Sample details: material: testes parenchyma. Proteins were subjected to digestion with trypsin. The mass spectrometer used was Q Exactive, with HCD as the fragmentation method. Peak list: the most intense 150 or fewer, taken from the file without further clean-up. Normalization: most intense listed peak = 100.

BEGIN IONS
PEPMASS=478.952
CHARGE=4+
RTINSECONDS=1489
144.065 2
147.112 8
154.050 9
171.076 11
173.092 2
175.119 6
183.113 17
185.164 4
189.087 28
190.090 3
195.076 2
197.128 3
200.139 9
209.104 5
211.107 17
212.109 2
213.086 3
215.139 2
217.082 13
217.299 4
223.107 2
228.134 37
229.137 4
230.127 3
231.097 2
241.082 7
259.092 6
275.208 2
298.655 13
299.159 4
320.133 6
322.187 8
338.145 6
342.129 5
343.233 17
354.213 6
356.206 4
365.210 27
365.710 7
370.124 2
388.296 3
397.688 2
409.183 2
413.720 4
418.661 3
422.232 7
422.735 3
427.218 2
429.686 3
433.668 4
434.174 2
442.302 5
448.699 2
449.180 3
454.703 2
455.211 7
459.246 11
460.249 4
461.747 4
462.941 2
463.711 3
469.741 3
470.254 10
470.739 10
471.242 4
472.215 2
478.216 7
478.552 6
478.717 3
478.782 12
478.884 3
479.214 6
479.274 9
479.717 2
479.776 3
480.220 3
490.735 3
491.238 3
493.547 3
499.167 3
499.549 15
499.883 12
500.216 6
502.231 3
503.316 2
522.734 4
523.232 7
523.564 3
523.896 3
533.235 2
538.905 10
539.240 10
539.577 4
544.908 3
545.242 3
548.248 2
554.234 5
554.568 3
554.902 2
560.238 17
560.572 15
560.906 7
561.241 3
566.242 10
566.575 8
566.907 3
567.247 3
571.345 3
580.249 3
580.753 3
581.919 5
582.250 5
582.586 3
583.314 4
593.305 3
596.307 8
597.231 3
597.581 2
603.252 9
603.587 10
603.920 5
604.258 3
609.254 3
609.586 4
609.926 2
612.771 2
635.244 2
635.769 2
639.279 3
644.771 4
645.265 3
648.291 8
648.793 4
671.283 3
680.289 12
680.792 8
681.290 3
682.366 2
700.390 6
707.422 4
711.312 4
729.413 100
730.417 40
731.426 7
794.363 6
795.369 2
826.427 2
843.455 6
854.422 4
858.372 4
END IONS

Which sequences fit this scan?
SEEAHAEDSVM[+15.9949]DHHFR
Assignment confidence: confident

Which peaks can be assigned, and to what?
ion	m/z
y1	175.119
a2	189.087
a2 iso1	190.090
b2	217.082
y3^2	230.127
y4^2	298.655
y4^2 iso1	299.159
int EAH-H2O	320.133
y2	322.187
int EAH	338.145
y6-CH4SO^2	397.688
int EAHA	409.183
y6^2	429.686
y3	459.246
y3 iso1	460.249
y8-CH4SO^2	490.735
y8-CH4SO^2 iso1	491.238
y12^3	499.549
y12^3 iso1	499.883
y12^3 iso2	500.216
y8^2	522.734
y13^3	523.232
y13^3 iso1	523.564
y13^3 iso2	523.896
y9-CH4SO^2	548.248
y14^3	566.242
y14^3 iso1	566.575
y14^3 iso2	566.907
y14^3 iso3	567.247
y9^2	580.249
y9^2 iso1	580.753
y4	596.307
y15^3	609.254
y15^3 iso1	609.586
y15^3 iso2	609.926
y10-CH4SO^2	612.771
y10-H2O^2	635.769
y10^2	644.771
y11-CH4SO^2	648.291
y11-CH4SO^2 iso1	648.793
y11-H2O^2	671.283
y11^2	680.289
y11^2 iso1	680.792
y11^2 iso2	681.290
y6-CH4SO	794.363
y6-CH4SO iso1	795.369
y6	858.372
Another precursor seems to contribute: EEEEVPVK, charge 2, m/z 479.74; its peaks: y1 147.112, b2 259.092, y3 343.233, y4 442.302, y5 571.345, y6 700.390